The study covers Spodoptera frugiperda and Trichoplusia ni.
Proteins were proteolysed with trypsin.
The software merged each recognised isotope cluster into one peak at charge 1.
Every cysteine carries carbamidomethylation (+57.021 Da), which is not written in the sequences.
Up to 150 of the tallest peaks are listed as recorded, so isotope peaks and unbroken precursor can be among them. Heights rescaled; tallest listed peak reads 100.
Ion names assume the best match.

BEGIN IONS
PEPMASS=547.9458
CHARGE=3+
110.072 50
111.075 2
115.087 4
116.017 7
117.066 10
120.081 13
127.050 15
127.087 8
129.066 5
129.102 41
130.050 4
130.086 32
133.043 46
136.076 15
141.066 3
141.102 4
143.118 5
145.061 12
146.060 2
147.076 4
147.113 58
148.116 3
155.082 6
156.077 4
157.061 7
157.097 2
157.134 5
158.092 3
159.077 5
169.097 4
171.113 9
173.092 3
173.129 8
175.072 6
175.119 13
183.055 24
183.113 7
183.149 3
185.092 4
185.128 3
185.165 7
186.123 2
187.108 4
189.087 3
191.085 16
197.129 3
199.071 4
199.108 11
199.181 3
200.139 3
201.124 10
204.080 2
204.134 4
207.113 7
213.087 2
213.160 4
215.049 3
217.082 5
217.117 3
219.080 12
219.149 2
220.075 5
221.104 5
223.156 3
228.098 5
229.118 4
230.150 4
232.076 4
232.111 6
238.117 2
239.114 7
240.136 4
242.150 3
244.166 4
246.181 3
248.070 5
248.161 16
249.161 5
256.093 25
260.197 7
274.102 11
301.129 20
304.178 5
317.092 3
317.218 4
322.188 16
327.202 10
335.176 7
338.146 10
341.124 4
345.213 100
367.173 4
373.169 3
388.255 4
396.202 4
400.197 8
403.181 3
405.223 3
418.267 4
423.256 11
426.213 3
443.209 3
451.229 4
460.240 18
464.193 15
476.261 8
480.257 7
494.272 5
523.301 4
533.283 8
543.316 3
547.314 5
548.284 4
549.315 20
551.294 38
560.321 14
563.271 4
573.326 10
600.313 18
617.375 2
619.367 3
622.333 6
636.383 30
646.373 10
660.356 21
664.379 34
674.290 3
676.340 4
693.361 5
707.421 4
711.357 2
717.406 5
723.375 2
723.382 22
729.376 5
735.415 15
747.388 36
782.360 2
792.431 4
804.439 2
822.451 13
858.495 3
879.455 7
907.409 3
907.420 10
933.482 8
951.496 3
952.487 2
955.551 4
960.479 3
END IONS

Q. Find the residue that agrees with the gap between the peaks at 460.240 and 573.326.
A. The two peaks differ by 113.086; this matches leucine or isoleucine (L/I), residue mass 113.084.

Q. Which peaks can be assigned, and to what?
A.
147.113  y1 +K
248.161  y2 +T
345.213  y3 +P
460.240  y4 +D
573.326  y5 +L
660.356  y6 +S
747.388  y7 +S
907.420  y8 +C
185.128  b2 +AI
322.188  b3 +H
494.272  b5 +TA
551.294  b6 +G
664.379  b7 +L
735.415  b8 +A
129.102  y1-H2O
130.086  y1-NH3
230.150  y2-H2O
327.202  y3-H2O
729.376  y7-H2O
304.178  b3-H2O
405.223  b4-H2O
476.261  b5-H2O
533.283  b6-H2O
646.373  b7-H2O
717.406  b8-H2O
157.134  a2
523.301  a6
636.383  a7
707.421  a8
129.066  int. AG
143.118  int. GL-CO
147.076  int. SS-CO
155.082  int. TA-H2O
157.061  int. SS-H2O
171.113  int. GL
173.092  int. TA
173.129  int. SL-CO
175.072  int. SS
183.113  int. SL-H2O
185.092  int. DP-CO
199.108  int. PT
201.124  int. SL
204.080  int. AC-CO
213.087  int. DP
220.075  int. CS-CO
221.104  int. HT-H2O
229.118  int. LD
232.076  int. AC
239.114  int. HT
242.150  int. AGL
248.070  int. CS
367.173  int. HTAG
403.181  int. SSLD
110.072  immonium H
133.043  immonium C(cam)
111.075  immonium H+i
148.116  y1+i

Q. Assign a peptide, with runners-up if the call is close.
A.
1. AIHTAGLACSSLDPTK - 99%

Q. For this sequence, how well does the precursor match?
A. The error is -2.2 ppm, given a calculated m/z of 547.9470.

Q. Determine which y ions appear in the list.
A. y1, y2, y3, y4, y5, y6, y7 and y8.

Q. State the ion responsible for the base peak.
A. That's y3 at m/z 345.213, in other words the last 3 residues (PTK), charge 1+.

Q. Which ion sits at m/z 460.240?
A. The signal at m/z 460.240 is annotated y4: the last 4 residues (DPTK), charge 1+.